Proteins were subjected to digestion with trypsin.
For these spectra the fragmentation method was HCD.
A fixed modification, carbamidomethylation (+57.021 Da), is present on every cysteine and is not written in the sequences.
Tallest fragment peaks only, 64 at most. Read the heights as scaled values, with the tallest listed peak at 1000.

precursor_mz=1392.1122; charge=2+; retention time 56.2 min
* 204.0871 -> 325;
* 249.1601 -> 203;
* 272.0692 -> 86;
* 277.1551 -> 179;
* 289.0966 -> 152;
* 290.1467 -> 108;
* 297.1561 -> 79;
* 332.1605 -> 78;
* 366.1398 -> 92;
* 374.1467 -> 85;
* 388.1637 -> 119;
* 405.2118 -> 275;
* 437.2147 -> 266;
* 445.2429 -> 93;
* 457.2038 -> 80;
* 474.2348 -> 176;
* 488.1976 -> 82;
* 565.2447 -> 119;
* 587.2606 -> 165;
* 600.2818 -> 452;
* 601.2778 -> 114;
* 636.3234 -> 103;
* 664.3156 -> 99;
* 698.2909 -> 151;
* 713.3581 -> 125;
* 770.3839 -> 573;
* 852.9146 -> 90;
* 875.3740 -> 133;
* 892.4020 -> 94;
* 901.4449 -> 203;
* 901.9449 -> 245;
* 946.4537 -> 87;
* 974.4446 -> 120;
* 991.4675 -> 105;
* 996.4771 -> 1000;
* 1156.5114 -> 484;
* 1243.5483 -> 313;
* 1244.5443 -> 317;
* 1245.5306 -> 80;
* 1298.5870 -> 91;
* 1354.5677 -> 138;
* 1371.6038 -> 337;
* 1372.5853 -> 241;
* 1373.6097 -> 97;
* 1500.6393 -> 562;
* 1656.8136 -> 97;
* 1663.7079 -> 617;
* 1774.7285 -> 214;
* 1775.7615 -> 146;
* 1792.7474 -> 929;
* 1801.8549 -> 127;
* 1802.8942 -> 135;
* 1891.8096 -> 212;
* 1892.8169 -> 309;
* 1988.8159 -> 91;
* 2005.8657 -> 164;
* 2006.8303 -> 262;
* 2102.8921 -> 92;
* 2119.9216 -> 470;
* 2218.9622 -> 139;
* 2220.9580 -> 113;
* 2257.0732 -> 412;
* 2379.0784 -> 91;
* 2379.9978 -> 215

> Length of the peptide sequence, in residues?
22 residues long.

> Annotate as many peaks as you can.
| m/z | ion |
|---|---|
| 290.15 | y2 +DR |
| 437.21 | y3 +F |
| 600.28 | y4 +Y |
| 713.36 | y5 +L |
| 770.38 | y6 +G |
| 996.48 | y8 +PE |
| 1156.51 | y9 +C |
| 1243.55 | y10 +S |
| 1371.60 | y11 +Q |
| 1500.64 | y12 +E |
| 1663.71 | y13 +Y |
| 1792.75 | y14 +E |
| 1891.81 | y15 +V |
| 2005.87 | y16 +N |
| 2119.92 | y17 +N |
| 2218.96 | y18 +V |
| 277.16 | b2 +YL |
| 405.21 | b3 +Q |
| 565.24 | b4 +C |
| 664.32 | b5 +V |
| 892.40 | b7 +NN |
| 991.47 | b8 +V |
| 1354.57 | y11-NH3 |
| 1774.73 | y14-H2O |
| 1988.82 | y16-NH3 |
| 2102.89 | y17-NH3 |
| 1245.53 | y20-NH3²⁺ |
| 875.37 | b7-NH3 |
| 974.44 | b8-NH3 |
| 249.16 | a2 |
| 289.10 | internal-QC |
| 374.15 | internal-CVN |
| 388.16 | internal-QCV |
| 457.20 | internal-NNVE |
| 1244.54 | y10 iso1 |
| 1892.82 | y15 iso1 |

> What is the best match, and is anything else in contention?
YLQCVNNVEYEQSCPEGLYFDR
Conf.: 99%
Other contenders: none close

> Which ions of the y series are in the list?
y2, y3, y4, y5, y6, y8, y9, y10, y11, y12, y13, y14, y15, y16, y17 and y18.

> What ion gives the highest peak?
Peak m/z 996.4771 -> y8: the last 8 residues (PEGLYFDR), charge 1+.

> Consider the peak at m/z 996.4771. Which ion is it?
That peak, m/z 996.4771, is y8: the last 8 residues (PEGLYFDR), charge 1+.

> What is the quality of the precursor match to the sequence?
Theory gives m/z 1392.1074; the error is then +3.4 ppm.